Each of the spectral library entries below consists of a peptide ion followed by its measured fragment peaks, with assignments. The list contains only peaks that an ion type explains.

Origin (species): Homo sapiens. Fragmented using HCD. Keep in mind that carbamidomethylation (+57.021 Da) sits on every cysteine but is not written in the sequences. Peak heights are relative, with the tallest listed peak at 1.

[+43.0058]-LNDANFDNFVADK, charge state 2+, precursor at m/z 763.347
120.08[0.34] F immonium
129.10[1.00] a1
130.09[0.23] y1-NH3
147.11[0.34] y1
157.10[0.57] b1
202.08[0.11] internal ND-CO
230.08[0.45] internal ND
262.14[0.38] y2
271.14[0.11] b2
301.11[0.25] internal NDA
333.18[0.65] y3
369.14[0.13] b3-NH3
377.14[0.34] internal NFD
386.17[0.32] b3
432.24[0.29] y4
491.18[0.10] internal NFDN
579.31[0.15] y5
693.36[0.23] y6
808.38[0.28] y7
955.45[0.33] y8
1052.47[0.10] y9-NH3
1069.49[0.42] y9
1140.53[0.19] y10
1255.55[0.16] y11
ID confidence: confident